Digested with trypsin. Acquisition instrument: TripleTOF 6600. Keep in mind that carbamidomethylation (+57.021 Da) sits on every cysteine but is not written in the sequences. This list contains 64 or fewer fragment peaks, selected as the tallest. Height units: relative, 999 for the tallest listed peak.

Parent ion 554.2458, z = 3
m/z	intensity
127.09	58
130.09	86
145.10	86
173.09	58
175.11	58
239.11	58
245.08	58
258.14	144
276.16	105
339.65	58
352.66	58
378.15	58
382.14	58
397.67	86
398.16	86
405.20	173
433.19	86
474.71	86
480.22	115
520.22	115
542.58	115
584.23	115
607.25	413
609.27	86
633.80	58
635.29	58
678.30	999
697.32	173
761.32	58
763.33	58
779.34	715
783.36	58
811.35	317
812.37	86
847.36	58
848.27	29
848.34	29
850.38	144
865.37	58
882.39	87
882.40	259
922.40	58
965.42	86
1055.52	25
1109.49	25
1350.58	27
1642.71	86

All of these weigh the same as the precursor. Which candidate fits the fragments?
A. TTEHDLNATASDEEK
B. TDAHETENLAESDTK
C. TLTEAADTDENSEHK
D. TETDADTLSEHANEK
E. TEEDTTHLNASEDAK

Option: A; peptide: TTEHDLNATASDEEK. For the b and y ions, the match counts are 12 for A, 0 for B, 0 for C, 2 for D and 0 for E.

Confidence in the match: 99%
Peak identities: y1-NH3 at 130.09 | internal AT-CO at 145.10 | internal AT at 173.09 | a2 at 175.11 | y2-H2O at 258.14 | y2 at 276.16 | y6^2+ at 339.65 | internal EHD at 382.14 | b7-NH3^2+ at 397.67 | y3 at 405.20 | b8-NH3^2+ at 433.19 | y4 at 520.22 | b5 at 584.23 | y5 at 607.25 | y6 at 678.30 | b6 at 697.32 | y7-H2O at 761.32 | y7 at 779.34 | a7 at 783.36 | b7 at 811.35 | y8 at 850.38 | b8-NH3 at 865.37 | b8 at 882.40 | b9-H2O at 965.42